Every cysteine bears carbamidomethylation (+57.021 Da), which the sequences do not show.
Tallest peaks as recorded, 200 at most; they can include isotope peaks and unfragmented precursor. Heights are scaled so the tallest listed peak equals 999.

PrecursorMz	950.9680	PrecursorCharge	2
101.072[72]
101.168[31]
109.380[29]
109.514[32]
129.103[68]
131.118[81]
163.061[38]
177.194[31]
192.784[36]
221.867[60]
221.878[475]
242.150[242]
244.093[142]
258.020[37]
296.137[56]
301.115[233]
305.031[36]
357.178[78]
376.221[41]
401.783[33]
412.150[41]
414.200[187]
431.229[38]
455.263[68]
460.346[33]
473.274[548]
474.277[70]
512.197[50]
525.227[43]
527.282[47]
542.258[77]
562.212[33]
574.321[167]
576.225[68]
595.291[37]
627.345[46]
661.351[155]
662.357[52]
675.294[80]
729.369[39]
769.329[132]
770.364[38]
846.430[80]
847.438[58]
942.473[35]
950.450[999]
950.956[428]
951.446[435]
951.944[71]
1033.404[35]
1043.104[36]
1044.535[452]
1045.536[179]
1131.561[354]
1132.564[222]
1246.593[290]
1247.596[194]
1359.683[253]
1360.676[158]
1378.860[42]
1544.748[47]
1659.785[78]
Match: LQDGQLDSPTGQSTPTQK (0.99)
Modifications: none
Molecular formula: C78H129N23O32
Bond coverage: 12 of 17
Measured neutral mass: 1899.921 Da
Fragment assignments:
101.072,imm(Q)
129.103,y(1)-18
242.150,b(2)
244.093,int(QD)
301.115,int(QDG)
357.178,b(3)
376.221,y(3)
414.200,b(4)
455.263,y(4)-18
473.274,y(4)
474.277,y(4)+i
525.227,b(5)-17
542.258,b(5)
574.321,y(5)
661.351,y(6)
662.357,y(6)+i
770.364,b(7)
846.430,y(8)
847.438,y(8)+i
1044.535,y(10)
1045.536,y(10)+i
1131.561,y(11)
1132.564,y(11)+i
1246.593,y(12)
1247.596,y(12)+i
1359.683,y(13)
1360.676,y(13)+i
1544.748,y(15)
1659.785,y(16)

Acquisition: Sample source (organism): Homo sapiens. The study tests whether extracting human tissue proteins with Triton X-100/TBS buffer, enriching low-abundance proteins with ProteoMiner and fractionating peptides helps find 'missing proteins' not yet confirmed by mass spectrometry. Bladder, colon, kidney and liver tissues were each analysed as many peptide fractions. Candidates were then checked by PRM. Recorded for this sample: material: bladder tissue; method: LC-MS/MS, Q Exactive HF. Fragmentation technique: HCD.